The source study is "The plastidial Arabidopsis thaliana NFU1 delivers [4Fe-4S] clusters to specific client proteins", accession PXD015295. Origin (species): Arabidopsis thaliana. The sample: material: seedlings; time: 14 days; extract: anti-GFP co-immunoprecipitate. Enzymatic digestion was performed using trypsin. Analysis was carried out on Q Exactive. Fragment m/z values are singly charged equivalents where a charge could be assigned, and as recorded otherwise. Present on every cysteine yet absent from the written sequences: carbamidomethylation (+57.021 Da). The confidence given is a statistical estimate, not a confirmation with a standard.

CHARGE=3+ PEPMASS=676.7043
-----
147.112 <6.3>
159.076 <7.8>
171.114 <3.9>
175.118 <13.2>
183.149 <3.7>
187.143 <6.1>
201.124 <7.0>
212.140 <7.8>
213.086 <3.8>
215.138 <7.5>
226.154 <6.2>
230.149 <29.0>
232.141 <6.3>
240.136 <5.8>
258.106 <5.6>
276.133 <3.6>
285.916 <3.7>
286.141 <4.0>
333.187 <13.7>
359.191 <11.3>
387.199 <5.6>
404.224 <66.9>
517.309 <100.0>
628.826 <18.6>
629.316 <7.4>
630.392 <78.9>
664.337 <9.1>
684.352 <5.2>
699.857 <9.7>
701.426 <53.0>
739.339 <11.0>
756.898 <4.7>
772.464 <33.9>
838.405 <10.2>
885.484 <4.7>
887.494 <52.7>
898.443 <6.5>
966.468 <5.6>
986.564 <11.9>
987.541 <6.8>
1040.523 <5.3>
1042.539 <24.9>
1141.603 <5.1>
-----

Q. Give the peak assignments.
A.
159.076	internal TG
175.118	y1
187.143	internal TL-CO
212.140	b2-H2O
215.138	internal TL
226.154	internal PK
230.149	b2
232.141	y2
258.106	internal DAA
286.141	internal VDA
333.187	y3
359.191	b3
387.199	y4-NH3
404.224	y4
517.309	y5
628.826	b11^2+
630.392	y6
664.337	b12^2+
684.352	internal PKDTLE
699.857	b13^2+
701.426	y7
772.464	y8
887.494	y9
986.564	y10
1042.539	b9
1141.603	b10

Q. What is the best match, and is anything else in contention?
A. TKEPKDTLEVDAALIATGR (secure)

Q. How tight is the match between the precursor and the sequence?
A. Expected m/z 676.7039; deviation +0.6 ppm.

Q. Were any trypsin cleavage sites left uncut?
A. It contains 2, located after K2 and K5.